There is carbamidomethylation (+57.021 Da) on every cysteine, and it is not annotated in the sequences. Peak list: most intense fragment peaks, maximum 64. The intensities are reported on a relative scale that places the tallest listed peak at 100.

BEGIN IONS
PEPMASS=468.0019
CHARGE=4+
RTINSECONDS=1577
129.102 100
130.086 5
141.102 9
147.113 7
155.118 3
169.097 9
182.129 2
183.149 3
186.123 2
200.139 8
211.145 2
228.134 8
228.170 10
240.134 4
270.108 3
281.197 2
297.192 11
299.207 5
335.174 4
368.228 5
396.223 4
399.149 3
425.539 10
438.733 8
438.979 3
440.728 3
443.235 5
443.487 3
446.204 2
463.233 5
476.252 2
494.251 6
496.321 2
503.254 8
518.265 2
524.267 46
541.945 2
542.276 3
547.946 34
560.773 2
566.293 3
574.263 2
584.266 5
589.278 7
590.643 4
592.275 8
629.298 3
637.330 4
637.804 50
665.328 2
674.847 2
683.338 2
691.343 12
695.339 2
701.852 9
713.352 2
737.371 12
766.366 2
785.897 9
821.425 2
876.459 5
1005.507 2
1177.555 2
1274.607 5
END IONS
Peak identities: 147.113 [y1], 335.174 [y3], 463.233 [y4], 592.275 [y5], 691.343 [y6], 876.459 [y8], 438.733 [y8(2+)], 1005.507 [y9], 503.254 [y9(2+)], 560.773 [y10(2+)], 1177.555 [y11], 589.278 [y11(2+)], 1274.607 [y12], 637.804 [y12(2+)], 425.539 [y12(3+)], 701.852 [y13(2+)], 737.371 [y14(2+)], 785.897 [y15(2+)], 524.267 [y15(3+)], 547.946 [y16(3+)], 590.643 [y17(3+)], 443.235 [y17(4+)], 228.170 [b2], 299.207 [b3], 129.102 [y1-18], 130.086 [y1-17], 446.204 [y4-17], 574.263 [y5-18], 494.251 [y9-18(2+)], 211.145 [b2-17], 281.197 [b3-18], 141.102 [b3-18(2+)], 169.097 [internal AP], 186.123 [internal GK], 200.139 [internal KA], 240.134 [internal APA], 270.108 [internal PGD], 297.192 [internal KAP], 368.228 [internal KAPA], 399.149 [internal PGDE], 566.293 [internal PAKPGD], 584.266 [internal PGDEGK], 443.487 [y17(4+) 13C]
Shortlist: {"VKAPAKPGDEGKVEQGMK": "99%"}
Molecular formula: C80H137N23O26S
Precursor mass error: -2.2 ppm
Intensity explained: 89%
Organism: Homo sapiens
Measured neutral mass: 1867.978 Da
Order not shown by the fragments: G11-K12, G16-M17

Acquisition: The sample was prepared from Homo sapiens. Proteins were subjected to digestion with trypsin. For these spectra the fragmentation method was HCD.